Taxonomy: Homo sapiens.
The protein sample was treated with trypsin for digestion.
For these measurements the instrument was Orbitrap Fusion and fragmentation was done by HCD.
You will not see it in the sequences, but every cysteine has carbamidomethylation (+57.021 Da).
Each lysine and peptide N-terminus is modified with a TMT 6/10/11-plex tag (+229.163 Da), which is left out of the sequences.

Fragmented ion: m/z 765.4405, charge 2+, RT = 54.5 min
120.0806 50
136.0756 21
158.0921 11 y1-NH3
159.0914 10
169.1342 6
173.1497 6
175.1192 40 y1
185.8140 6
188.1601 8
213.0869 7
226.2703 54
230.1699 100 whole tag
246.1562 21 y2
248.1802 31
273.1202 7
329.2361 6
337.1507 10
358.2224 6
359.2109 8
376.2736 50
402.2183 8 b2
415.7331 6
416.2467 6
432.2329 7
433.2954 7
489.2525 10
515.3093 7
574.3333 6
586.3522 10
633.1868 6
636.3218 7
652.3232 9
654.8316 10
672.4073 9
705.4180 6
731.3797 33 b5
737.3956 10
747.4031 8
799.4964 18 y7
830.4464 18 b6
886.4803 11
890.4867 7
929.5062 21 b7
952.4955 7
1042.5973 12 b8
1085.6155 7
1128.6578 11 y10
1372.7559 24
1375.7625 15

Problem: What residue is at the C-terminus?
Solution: Residue: arginine (R).

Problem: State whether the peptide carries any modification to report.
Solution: No, nothing to report.

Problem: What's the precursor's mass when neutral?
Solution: That works out to 1528.866 Da: (m/z − 1.00728) × 2.

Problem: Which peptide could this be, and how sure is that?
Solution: GDTLDVVLLEAR, probability 99%

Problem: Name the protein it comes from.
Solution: Transcription initiation factor TFIID subunit 3 (TAF3, Q5VWG9), residues 202 to 213.

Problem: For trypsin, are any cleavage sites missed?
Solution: No missed sites.

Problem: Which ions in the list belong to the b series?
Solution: b2, b5, b6, b7 and b8.

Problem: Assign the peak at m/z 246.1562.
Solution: m/z 246.1562 is y2: the last 2 residues (AR), charge 1+.